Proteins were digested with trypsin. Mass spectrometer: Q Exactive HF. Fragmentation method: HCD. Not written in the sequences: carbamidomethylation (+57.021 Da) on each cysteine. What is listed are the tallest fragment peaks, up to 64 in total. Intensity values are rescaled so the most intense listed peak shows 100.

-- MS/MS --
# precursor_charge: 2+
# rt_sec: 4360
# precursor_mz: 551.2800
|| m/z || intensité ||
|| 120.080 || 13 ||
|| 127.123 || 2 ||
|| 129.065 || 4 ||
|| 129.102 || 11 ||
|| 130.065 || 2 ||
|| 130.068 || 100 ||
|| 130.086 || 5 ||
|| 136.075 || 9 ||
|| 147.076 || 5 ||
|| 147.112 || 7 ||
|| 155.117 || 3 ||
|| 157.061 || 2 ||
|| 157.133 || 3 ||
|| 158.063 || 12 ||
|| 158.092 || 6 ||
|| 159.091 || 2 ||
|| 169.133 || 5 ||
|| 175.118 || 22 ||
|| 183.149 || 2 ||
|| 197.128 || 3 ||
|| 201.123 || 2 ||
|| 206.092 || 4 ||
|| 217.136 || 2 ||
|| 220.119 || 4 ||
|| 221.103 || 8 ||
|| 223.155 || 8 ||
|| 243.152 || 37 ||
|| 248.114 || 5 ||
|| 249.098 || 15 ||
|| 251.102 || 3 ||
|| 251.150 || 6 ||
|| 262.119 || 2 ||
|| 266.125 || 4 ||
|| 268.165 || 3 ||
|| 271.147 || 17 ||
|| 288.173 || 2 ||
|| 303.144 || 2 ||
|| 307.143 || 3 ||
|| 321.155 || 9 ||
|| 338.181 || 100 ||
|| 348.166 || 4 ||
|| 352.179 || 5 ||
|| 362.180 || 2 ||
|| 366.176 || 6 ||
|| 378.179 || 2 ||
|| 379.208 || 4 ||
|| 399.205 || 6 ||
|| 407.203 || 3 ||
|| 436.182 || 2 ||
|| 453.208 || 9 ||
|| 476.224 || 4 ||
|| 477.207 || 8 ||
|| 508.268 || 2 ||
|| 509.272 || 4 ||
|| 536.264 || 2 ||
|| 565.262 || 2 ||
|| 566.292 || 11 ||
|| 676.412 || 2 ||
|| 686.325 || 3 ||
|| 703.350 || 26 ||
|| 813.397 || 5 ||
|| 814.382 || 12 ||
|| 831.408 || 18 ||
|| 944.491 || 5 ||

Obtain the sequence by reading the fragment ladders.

The neutral mass is 1100.545 Da for the 2+ precursor at m/z 551.2800.

The y series goes from the C-terminus, and its starting value is water plus a proton (19.018):
y1 175.118: +156.100 = R
y2 338.181: +163.063 = Y
y3 453.208: +115.027 = D
y4 566.292: +113.084 = L/I
y5 703.350: +137.058 = H
y6 831.408: +128.058 = Q
y7 944.491: +113.083 = L/I
From the last y ion to the intact peptide (MH+): 157.06 = M with the terminal +26.02

The b ladder begins at 1.007 (a proton) and is read from the N-terminus:
b1 158.063: +157.056 = M with the terminal +26.02
b2 271.147: +113.084 = L/I
b3 399.205: +128.058 = Q
b4 536.264: +137.059 = H

The spectrum is assigned to (+26)-MLQHIDYR, calculated mass 1100.544 Da. The ladders do not distinguish L from I.

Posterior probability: 90%
Assigned peaks: a1 130.068 | Y immonium 136.075 | b1 158.063 | y1-NH3 158.092 | y1 175.118 | int HI-CO 223.155 | a2 243.152 | int HI 251.150 | int QH 266.125 | b2 271.147 | y2-NH3 321.155 | y2 338.181 | y5^2+ 352.179 | int HID 366.176 | int LQH 379.208 | b3 399.205 | y6-H2O^2+ 407.203 | y3-NH3 436.182 | y3 453.208 | a4 508.268 | b4 536.264 | y4 566.292 | y5-NH3 686.325 | y5 703.350 | y6-H2O 813.397 | y6-NH3 814.382 | y6 831.408 | y7 944.491